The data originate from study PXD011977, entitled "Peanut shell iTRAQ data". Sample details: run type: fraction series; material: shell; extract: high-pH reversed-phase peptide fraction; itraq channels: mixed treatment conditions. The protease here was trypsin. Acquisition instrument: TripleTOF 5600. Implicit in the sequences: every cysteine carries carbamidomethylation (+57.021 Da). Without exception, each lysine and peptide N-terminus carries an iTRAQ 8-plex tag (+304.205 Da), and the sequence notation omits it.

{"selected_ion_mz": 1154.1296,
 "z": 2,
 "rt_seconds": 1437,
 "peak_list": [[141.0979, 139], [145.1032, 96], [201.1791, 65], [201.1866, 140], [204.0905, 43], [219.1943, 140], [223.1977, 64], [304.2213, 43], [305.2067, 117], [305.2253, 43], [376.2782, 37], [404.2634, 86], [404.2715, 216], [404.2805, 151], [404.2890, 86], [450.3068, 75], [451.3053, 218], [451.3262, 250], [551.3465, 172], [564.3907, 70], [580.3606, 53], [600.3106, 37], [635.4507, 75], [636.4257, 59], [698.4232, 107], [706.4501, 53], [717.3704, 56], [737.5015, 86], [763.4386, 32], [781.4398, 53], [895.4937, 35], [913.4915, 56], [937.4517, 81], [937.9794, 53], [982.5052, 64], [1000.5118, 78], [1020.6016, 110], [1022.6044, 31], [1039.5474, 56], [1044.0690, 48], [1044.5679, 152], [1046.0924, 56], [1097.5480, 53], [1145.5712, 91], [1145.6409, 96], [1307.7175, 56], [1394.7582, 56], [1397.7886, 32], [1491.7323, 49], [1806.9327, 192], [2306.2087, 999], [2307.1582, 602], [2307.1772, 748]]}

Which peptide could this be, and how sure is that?
VFFTNSGTEANEAAIK (99%)

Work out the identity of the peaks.
404.2805 (b1); 451.3262 (y1); 551.3465 (b2); 635.4507 (y3); 698.4232 (b3); 781.4398 (b4-H2O); 895.4937 (b5-H2O); 913.4915 (b5); 1020.6016 (y7); 1039.5474 (b7-H2O); 1145.6409 (p-NH3^2); 1307.7175 (y10); 1394.7582 (y11); 1491.7323 (y12-NH3)

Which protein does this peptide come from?
acetylornithine transaminase (Ahy_B09g095321, A0A444XDG6), residues 165 to 180.